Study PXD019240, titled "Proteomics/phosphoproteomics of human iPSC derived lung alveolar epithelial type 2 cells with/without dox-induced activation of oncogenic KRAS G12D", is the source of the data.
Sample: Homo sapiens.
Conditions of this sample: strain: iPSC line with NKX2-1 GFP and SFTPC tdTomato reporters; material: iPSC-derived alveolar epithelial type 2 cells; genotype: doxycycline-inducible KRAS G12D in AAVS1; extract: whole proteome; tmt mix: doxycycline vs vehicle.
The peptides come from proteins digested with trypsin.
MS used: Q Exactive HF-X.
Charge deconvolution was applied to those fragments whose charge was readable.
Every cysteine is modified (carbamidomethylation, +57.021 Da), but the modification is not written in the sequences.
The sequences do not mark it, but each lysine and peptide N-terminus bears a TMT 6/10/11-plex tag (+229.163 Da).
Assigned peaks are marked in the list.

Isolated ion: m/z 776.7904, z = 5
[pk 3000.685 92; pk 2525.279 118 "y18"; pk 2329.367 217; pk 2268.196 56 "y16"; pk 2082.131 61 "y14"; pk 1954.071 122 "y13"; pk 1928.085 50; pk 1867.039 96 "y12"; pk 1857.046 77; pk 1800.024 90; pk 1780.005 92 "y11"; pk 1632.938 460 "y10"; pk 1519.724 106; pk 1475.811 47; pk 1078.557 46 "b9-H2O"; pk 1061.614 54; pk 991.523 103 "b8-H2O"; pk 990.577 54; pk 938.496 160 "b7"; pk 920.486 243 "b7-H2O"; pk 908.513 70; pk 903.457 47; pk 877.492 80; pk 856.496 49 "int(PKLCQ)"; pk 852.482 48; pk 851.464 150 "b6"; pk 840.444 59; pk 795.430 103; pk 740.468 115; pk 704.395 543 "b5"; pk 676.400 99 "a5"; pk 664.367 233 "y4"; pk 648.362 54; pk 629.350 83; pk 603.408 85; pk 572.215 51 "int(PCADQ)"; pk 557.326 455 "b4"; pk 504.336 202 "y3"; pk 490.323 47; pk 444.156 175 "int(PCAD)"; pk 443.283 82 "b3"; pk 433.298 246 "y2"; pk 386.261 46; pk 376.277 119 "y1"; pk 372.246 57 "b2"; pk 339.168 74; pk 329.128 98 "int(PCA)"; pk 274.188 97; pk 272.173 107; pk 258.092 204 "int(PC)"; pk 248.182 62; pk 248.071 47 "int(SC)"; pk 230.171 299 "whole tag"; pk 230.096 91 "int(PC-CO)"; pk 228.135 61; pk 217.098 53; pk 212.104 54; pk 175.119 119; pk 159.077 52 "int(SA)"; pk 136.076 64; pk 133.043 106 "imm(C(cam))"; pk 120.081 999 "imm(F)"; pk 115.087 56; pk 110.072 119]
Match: AAANFFSASCVPCADQSSFPKLCQLCAGK, very strong
Mods: only the fixed ones | Formula: C160[13C]12H270N41[15N]3O49S4 | Mass error: -0.7 ppm | Cleavages seen: 17 of 28 | Protein match: Serotransferrin (TF, Q29443) | Observed mass: 3878.916 Da | Residues the ladder does not order: A1-A2, A8-V11, P12-C13, A14-D15, P20-L25